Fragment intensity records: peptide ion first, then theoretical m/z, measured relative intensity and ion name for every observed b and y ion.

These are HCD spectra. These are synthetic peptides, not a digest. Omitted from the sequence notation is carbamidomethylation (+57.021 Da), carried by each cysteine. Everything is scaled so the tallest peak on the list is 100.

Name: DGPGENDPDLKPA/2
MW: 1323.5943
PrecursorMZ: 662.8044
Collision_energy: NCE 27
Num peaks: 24
173.056 1 b2+
187.108 100 y2+
270.108 3 b3+
315.203 21 y3+
327.130 4 b4+
428.287 8 y4+
456.173 10 b5+
543.314 1 y5+
569.754 1 b11++
570.215 5 b6+
576.780 52 y11++
605.291 6 y12++
618.281 1 b12++
640.366 23 y6+
685.242 11 b7+
755.393 6 y7+
782.295 1 b8+
869.436 16 y8+
897.322 4 b9+
998.479 5 y9+
1010.406 15 b10+
1055.500 6 y10+
1138.501 12 b11+
1152.553 1 y11+

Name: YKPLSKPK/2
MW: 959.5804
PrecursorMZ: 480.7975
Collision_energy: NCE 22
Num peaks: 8
244.166 1 y2+
292.166 44 b2+
335.218 8 y6++
399.266 3 y7++
459.293 1 y4+
572.377 1 y5+
669.429 100 y6+
717.429 1 b6+

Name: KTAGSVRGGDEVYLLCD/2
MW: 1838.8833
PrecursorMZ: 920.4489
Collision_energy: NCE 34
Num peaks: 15
134.045 3 y1+
294.075 100 y2+
407.159 20 y3+
465.244 4 b10++
520.244 4 y4+
529.765 24 b11++
579.299 50 b12++
660.831 61 b13++
717.373 35 b14++
773.915 8 b15++
929.480 32 b10+
1058.522 21 b11+
1157.591 23 b12+
1320.654 18 b13+
1433.738 11 b14+

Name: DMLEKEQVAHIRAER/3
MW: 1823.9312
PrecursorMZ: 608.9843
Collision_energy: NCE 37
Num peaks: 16
175.119 100 y1+
247.075 55 b2+
322.696 5 y5++
360.159 11 b3+
375.199 6 y3+
391.225 8 y6++
426.744 11 y7++
476.278 12 y8++
531.300 11 y4+
540.307 32 y9++
604.828 63 y10++
644.384 4 y5+
668.876 79 y11++
733.397 62 y12++
781.443 10 y6+
789.939 33 y13++

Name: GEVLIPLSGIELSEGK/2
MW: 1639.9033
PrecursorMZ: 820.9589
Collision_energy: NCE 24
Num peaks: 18
147.113 5 y1+
187.071 2 b2+
204.134 4 y2+
286.140 12 b3+
399.224 44 b4+
420.209 3 y4+
512.308 34 b5+
533.293 2 y5+
565.309 8 y11++
609.361 2 b6+
621.851 6 y12++
662.336 3 y6+
722.445 4 b7+
832.441 8 y8+
919.473 9 y9+
1032.557 4 y10+
1129.610 100 y11+
1242.694 14 y12+

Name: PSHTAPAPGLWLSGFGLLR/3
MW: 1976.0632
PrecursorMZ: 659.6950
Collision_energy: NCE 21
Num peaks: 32
175.119 3 y1+
288.203 5 y2+
375.219 2 y7++
380.193 1 b8++
401.287 3 y3+
408.704 9 b9++
423.199 2 b4+
431.761 8 y8++
458.309 14 y4+
465.246 26 b10++
494.236 7 b5+
524.801 22 y9++
558.285 70 b11++
581.343 1 y10++
591.289 1 b6+
605.377 11 y5+
614.827 62 b12++
658.343 42 b13++
686.854 8 b14++
742.425 5 y14++
749.430 100 y7+
760.388 8 b15++
777.943 1 y15++
788.899 4 b16++
816.400 10 b9+
845.441 5 b17++
862.515 42 y8+
901.983 2 b18++
929.484 35 b10+
1048.594 15 y9+
1115.563 11 b11+
1218.699 2 y11+

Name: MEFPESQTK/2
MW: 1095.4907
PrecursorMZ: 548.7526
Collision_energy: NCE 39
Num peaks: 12
147.113 10 y1+
248.160 27 y2+
261.090 100 b2+
345.177 48 y6++
376.219 9 y3+
408.159 5 b3+
418.711 1 y7++
463.251 56 y4+
592.294 28 y5+
689.346 95 y6+
836.415 25 y7+
965.457 2 y8+

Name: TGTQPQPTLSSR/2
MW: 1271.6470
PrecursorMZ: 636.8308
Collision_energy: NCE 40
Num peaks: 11
159.076 20 b2+
175.119 16 y1+
260.124 6 b3+
330.687 3 y6++
349.183 5 y3+
443.243 3 y8++
462.267 5 y4+
563.315 3 y5+
660.367 49 y6+
788.426 6 y7+
885.479 100 y8+